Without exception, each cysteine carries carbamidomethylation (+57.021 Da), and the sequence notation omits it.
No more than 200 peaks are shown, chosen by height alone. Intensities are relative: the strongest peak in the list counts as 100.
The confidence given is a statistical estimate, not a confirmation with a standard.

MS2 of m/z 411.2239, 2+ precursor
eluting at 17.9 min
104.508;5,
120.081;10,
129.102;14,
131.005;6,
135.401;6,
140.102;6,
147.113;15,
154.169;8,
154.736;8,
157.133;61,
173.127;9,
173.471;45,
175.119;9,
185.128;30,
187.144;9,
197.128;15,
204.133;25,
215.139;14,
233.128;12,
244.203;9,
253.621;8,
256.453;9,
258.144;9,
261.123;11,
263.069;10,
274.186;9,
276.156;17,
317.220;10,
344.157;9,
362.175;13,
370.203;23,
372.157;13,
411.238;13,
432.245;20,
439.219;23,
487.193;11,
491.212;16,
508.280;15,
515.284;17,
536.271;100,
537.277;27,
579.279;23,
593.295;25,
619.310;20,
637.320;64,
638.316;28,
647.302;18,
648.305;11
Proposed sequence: ALTPYEK
Match probability: 98%
Mods: none
Formula: C38H60N8O12
Precursor error: +0.2 ppm
Intensity explained: 51%
Bonds covered: 5 of 6
From protein: 60S ribosomal protein L35 (rpl35, B6JWH3)
Protein positions: 93-99
Organism: Schizosaccharomyces japonicus
Precursor neutral mass: 820.433 Da
Stretches of unproven order: A1-L2
Annotated peaks:
- 147.113: y1
- 276.156: y2
- 439.219: y3
- 536.271: y4
- 637.320: y5
- 185.128: b2
- 129.102: y1-H2O
- 258.144: y2-H2O
- 619.310: y5-H2O
- 157.133: a2
- 187.144: internal LT-CO
- 197.128: internal LT-H2O
- 215.139: internal LT
- 233.128: internal PY-CO
- 261.123: internal PY
- 491.212: internal TPYE
- 537.277: y4+i

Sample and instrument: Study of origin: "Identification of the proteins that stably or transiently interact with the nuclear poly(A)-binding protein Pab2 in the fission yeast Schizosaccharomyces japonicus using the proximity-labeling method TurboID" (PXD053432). Sample: Schizosaccharomyces japonicus. Sample conditions: material: vegetative cells; genotype: Pab2-TurboID fusion; treatment: bait: Pab2-TurboID proximity labeling; extract: streptavidin enrichment of biotinylated proteins. For digestion, trypsin was used. Instrument used: Orbitrap Fusion. Fragmentation used: HCD.